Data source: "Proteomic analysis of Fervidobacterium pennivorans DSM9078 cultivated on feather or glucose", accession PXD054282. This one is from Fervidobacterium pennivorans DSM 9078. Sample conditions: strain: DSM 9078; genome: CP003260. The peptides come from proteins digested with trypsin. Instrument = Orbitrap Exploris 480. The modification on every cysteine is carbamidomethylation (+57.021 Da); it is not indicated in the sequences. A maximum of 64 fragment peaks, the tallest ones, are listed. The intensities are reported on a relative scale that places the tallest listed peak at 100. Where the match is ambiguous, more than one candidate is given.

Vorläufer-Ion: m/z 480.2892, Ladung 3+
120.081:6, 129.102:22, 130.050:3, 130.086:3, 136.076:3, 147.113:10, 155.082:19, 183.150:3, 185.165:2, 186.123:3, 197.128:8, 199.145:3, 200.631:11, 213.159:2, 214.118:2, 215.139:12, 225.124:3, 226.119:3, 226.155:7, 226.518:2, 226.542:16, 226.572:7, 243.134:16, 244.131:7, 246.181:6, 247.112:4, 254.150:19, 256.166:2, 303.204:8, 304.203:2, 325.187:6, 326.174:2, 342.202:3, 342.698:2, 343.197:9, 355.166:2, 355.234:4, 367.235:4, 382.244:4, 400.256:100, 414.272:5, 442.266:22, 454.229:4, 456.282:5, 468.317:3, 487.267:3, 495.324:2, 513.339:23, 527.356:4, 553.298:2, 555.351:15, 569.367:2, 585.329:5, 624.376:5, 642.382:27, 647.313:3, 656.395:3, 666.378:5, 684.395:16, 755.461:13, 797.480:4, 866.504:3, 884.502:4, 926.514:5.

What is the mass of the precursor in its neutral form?
Take the m/z, subtract 1.00728, multiply what remains by 3, and you get 1437.846 Da.

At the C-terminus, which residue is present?
Lysine (K)

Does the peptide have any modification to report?
None to report.

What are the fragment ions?
147.113 -> y1, 246.181 -> y2, 303.204 -> y3, 400.256 -> y4, 200.631 -> y4++, 513.339 -> y5, 642.382 -> y6, 755.461 -> y7, 884.502 -> y8, 244.131 -> b2, 343.197 -> b3, 442.266 -> b4, 555.351 -> b5, 684.395 -> b6, 342.698 -> b6++, 797.480 -> b7, 926.514 -> b8, 129.102 -> y1-H2O, 130.086 -> y1-NH3, 382.244 -> y4-H2O, 624.376 -> y6-H2O, 866.504 -> y8-H2O, 226.119 -> b2-H2O, 325.187 -> b3-H2O, 326.174 -> b3-NH3, 666.378 -> b6-H2O, 414.272 -> a4, 527.356 -> a5, 656.395 -> a6, 155.082 -> internal-PG, 185.165 -> internal-VL-CO, 199.145 -> internal-VV, 213.159 -> internal-VL, 215.139 -> internal-LE-CO, 225.124 -> internal-LE-H2O, 243.134 -> internal-LE, 254.150 -> internal-PGV, 342.202 -> internal-VLE, 367.235 -> internal-IPGV

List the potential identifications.
DKVVLELEIPGVK
Conf.: 99%
Other possibilities: none found

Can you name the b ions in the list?
b2, b3, b4, b5, b6, b7 and b8.